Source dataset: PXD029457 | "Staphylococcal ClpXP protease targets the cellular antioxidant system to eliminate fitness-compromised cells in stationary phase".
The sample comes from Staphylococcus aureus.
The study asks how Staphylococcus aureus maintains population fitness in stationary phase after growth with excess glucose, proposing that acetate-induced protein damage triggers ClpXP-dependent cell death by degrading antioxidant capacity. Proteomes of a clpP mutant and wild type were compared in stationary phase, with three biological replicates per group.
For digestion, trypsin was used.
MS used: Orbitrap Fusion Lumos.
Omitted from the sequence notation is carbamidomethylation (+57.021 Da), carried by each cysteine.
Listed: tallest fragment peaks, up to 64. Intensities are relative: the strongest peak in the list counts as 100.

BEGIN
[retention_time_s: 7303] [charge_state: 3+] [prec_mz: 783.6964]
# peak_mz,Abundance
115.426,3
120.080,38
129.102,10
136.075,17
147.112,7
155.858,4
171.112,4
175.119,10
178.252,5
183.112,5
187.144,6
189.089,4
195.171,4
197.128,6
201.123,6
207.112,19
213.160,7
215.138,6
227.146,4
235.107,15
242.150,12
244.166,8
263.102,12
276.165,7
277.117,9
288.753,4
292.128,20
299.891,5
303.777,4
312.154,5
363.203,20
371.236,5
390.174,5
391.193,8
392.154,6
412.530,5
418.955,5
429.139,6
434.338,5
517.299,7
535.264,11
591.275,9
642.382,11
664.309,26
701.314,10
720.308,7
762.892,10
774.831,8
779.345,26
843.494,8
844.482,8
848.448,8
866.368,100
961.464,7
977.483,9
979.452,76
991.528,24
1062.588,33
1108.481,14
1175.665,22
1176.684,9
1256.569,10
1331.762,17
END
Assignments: 175.119 -> y1 +R, 276.165 -> y2 +T, 535.264 -> y4 +QM, 664.309 -> y5 +E, 779.345 -> y6 +D, 390.174 -> y6++, 866.368 -> y7 +S, 979.452 -> y8 +L, 1108.481 -> y9 +E, 201.123 -> b2 +IS, 591.275 -> b5 +ENF, 183.112 -> b2-H2O, 312.154 -> b3-H2O, 701.314 -> b6-H2O, 961.464 -> b8-H2O, 242.150 -> int. QI, 263.102 -> int. FD, 277.117 -> int. FE, 120.080 -> F immonium
Peptide candidates:
#1 ISENFQIFDFELSDEQMTR	very strong, 99%
Error: +1.8 ppm; Backbone bonds with an ion: 10 of 18; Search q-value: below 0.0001; Observed mass: 2348.067 Da; Order not fixed by the main ion series: I1-S2, E3-F5, Q6-F10, Q16-M17
Likely co-fragmented peptide: AYGVIADVFIQIEK, charge 2, m/z 783.43; its peaks: 147.112 -> y1, 235.107 -> b2, 292.128 -> b3, 517.299 -> y4, 1062.588 -> y9, 1175.665 -> y10, 1331.762 -> y12